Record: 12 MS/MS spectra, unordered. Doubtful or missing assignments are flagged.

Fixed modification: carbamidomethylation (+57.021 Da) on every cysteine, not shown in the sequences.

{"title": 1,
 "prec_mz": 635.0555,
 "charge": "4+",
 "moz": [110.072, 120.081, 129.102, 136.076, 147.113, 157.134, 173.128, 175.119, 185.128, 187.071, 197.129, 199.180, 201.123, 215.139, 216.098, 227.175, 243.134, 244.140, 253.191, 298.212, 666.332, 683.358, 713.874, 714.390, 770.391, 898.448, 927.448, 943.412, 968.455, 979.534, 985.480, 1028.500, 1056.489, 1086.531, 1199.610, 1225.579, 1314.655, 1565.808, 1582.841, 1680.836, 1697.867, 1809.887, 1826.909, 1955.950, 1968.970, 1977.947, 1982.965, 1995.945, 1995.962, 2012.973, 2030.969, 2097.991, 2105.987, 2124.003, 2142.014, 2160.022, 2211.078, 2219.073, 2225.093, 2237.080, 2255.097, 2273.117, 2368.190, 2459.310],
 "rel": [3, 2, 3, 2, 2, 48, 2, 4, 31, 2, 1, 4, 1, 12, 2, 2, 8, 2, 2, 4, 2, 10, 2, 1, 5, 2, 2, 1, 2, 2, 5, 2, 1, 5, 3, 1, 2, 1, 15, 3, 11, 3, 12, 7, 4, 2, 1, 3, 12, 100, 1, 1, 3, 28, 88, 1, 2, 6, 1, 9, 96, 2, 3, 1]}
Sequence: no confident match
Measured neutral mass: 2536.193 Da

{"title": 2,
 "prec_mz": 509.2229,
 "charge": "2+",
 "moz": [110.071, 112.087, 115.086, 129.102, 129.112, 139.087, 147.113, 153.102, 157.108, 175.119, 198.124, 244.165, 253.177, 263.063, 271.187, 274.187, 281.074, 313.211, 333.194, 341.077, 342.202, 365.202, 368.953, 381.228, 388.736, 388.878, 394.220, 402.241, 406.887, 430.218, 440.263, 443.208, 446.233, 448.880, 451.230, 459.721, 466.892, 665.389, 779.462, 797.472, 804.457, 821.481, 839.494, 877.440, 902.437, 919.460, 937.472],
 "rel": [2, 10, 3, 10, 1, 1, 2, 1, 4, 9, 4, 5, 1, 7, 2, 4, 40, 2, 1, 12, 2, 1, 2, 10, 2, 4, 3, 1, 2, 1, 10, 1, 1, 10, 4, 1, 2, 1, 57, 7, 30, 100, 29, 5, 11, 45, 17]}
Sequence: unknown
Measured neutral mass: 1016.431 Da

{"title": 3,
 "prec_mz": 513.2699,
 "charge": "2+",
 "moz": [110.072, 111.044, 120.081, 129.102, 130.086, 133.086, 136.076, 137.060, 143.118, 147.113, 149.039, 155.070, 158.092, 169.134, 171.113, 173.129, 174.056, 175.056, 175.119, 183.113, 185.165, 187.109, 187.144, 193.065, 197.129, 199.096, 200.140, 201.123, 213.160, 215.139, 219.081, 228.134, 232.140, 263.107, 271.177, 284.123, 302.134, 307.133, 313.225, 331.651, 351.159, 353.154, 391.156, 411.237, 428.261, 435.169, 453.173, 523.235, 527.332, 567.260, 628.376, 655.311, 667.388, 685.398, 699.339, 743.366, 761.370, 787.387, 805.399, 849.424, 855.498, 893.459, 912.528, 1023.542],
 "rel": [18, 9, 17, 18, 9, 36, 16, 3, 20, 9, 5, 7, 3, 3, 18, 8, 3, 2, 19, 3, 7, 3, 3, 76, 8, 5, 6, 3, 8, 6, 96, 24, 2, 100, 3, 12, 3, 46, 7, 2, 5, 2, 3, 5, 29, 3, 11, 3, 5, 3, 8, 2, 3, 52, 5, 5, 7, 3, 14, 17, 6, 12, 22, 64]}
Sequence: no confident match
Measured neutral mass: 1024.525 Da

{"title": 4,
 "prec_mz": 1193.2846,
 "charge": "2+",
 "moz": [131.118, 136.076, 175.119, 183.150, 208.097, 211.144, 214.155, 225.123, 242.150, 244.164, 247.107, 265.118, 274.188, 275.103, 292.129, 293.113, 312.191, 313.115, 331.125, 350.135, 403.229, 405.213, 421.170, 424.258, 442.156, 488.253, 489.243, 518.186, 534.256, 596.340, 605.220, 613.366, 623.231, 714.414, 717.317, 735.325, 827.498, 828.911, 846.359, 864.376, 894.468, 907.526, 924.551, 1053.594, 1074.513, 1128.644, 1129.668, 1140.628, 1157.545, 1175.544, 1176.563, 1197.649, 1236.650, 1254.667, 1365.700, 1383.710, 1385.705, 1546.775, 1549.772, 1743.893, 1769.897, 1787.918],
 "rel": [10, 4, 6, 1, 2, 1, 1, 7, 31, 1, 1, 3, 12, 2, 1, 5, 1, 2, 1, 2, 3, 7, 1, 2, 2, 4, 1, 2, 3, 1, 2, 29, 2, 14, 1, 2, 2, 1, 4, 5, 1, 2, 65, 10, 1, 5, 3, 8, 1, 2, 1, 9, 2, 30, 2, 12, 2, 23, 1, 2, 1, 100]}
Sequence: not identified
Measured neutral mass: 2384.555 Da

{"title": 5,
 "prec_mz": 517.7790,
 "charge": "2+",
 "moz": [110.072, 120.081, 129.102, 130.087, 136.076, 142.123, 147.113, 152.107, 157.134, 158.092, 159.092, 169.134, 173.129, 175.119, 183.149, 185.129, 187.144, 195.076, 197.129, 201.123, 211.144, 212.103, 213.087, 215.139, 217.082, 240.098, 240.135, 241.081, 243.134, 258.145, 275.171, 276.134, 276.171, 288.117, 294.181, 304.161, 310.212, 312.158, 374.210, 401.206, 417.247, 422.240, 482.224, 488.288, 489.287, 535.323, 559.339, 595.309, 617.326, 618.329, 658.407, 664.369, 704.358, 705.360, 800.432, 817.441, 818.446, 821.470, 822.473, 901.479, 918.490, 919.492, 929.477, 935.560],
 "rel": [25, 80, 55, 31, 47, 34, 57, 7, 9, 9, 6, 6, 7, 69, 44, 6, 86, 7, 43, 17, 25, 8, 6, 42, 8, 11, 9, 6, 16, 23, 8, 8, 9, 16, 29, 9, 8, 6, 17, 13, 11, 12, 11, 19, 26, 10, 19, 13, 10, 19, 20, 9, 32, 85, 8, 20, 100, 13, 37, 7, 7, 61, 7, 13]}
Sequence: QEIELFQK - highly likely
Formula: C47H75N11O15
Measured neutral mass: 1033.543 Da
Order not shown by the fragments: Q1-I3
Explained peaks: 120.081 is imm F; 129.102 is y1-H2O; 130.087 is y1-NH3; 147.113 is y1; 240.098 is b2-H2O; 241.081 is b2-NH3; 258.145 is y2-NH3; 275.171 is y2; 422.240 is y3; 482.224 is b4-H2O; 535.323 is y4; 595.309 is b5-H2O; 664.369 is y5

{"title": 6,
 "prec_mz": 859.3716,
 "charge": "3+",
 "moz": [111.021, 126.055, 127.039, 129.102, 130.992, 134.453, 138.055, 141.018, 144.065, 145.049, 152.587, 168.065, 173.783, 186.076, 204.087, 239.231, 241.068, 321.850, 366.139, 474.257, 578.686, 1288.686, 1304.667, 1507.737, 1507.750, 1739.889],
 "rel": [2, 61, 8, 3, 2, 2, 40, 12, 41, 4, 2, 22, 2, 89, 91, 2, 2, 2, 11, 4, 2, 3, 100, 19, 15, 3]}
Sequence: unidentified
Measured neutral mass: 2575.093 Da

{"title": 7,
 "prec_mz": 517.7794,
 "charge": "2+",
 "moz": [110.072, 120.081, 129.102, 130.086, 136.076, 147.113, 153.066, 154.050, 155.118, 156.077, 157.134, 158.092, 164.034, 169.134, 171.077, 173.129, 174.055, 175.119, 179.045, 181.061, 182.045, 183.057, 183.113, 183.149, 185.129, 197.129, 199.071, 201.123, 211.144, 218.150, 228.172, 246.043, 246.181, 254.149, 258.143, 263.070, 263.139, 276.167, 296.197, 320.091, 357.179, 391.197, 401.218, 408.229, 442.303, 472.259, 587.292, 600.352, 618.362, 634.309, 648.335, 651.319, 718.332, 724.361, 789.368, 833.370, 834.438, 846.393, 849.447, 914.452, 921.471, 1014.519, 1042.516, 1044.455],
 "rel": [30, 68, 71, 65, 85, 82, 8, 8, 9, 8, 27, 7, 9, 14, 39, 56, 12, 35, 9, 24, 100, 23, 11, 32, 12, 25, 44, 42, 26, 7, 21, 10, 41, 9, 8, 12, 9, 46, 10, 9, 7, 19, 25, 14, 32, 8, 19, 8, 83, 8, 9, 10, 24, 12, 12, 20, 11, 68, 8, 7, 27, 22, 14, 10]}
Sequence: no reliable match
Measured neutral mass: 1033.544 Da

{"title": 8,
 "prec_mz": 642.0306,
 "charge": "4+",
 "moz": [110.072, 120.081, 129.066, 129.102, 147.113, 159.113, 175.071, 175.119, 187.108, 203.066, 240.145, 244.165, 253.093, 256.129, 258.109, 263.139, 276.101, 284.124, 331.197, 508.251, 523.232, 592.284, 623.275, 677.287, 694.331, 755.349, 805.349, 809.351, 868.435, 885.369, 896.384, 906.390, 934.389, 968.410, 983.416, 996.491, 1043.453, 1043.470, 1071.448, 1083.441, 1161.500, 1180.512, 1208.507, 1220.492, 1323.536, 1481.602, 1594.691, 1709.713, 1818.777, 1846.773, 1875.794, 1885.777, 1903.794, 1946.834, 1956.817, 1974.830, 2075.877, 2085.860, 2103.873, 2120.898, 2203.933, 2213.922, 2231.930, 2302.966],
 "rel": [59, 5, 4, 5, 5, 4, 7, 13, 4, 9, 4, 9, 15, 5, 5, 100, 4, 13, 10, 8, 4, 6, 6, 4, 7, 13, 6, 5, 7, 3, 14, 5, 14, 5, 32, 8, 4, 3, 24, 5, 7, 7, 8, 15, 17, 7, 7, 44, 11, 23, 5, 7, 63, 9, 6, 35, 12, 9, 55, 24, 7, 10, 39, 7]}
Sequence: no peptide assigned
Measured neutral mass: 2564.093 Da

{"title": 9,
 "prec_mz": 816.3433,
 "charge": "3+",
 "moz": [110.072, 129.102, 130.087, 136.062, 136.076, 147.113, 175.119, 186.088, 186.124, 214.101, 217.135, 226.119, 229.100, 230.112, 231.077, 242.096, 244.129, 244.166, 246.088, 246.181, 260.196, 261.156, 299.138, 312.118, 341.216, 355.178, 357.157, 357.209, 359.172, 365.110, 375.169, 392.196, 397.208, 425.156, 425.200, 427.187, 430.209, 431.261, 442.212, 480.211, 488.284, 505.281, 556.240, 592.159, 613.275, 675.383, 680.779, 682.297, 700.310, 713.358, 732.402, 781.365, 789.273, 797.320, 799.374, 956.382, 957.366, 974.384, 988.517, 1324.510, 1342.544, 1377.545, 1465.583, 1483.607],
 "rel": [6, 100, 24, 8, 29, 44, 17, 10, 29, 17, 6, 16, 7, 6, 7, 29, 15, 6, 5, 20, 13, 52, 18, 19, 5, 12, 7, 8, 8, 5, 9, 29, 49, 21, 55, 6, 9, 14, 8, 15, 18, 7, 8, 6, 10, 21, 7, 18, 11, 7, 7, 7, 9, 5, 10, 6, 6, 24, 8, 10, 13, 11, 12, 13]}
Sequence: unknown
Measured neutral mass: 2446.008 Da

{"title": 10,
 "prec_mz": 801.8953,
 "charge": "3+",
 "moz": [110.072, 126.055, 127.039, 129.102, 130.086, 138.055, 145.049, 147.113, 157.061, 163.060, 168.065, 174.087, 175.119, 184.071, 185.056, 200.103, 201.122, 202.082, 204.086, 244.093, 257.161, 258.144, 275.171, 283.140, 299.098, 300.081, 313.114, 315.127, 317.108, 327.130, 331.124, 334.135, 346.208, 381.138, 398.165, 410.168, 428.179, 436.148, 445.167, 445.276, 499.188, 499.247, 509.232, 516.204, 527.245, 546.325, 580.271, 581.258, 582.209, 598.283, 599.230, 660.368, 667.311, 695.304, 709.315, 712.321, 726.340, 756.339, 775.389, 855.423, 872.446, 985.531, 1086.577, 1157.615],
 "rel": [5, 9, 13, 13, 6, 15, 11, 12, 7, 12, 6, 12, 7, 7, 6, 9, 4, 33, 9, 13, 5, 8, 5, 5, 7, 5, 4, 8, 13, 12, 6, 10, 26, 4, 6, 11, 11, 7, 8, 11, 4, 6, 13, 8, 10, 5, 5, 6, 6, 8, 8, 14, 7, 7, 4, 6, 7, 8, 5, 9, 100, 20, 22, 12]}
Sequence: unassigned
Measured neutral mass: 2402.664 Da

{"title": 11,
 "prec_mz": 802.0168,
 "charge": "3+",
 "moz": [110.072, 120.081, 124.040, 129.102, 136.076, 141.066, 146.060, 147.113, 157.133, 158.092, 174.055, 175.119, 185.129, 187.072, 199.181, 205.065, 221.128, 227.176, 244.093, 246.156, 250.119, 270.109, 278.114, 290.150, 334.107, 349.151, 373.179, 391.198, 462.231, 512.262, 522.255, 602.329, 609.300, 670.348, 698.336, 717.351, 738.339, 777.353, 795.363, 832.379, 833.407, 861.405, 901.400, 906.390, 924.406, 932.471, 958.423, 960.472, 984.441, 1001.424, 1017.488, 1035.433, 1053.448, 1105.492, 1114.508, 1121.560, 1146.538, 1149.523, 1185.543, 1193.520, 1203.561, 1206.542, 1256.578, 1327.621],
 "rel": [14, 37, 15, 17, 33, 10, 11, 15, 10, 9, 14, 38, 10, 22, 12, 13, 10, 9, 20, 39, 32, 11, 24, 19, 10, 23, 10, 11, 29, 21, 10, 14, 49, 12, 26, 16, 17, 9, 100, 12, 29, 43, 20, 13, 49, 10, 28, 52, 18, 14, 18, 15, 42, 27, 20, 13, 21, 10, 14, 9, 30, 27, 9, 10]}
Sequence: unidentified
Measured neutral mass: 2403.029 Da

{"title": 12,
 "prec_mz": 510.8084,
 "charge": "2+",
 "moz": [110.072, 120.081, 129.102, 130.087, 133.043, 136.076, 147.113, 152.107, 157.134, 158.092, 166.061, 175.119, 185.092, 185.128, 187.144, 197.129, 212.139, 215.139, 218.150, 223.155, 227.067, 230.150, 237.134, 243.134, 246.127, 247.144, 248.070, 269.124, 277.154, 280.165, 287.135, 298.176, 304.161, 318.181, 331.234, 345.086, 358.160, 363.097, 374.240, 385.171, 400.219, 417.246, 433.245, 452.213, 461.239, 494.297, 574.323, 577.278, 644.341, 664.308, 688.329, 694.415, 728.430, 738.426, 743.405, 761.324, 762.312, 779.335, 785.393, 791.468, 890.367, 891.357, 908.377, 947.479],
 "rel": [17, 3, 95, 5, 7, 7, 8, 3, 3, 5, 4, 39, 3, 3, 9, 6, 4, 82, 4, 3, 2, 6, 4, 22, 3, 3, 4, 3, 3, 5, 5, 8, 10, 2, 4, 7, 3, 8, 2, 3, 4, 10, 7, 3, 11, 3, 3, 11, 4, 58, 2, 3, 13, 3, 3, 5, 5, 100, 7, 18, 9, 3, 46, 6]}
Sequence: TKPSLYIAK - highly likely
Formula: C48H81N11O13
Measured neutral mass: 1019.602 Da
Order not shown by the fragments: T1-K2, S4-L5
Explained peaks: 129.102 is y1-H2O; 130.087 is y1-NH3; 136.076 is imm Y; 147.113 is y1; 212.139 is b2-H2O; 218.150 is y2; 230.150 is b2; 331.234 is y3; 494.297 is y4; 694.415 is y6; 791.468 is y7

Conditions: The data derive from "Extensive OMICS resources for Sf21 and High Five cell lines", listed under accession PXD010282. Organisms in this study: Spodoptera frugiperda and Trichoplusia ni. The digesting enzyme was trypsin. Processing: isotope clusters collapsed and converted to charge 1; other peaks left as measured.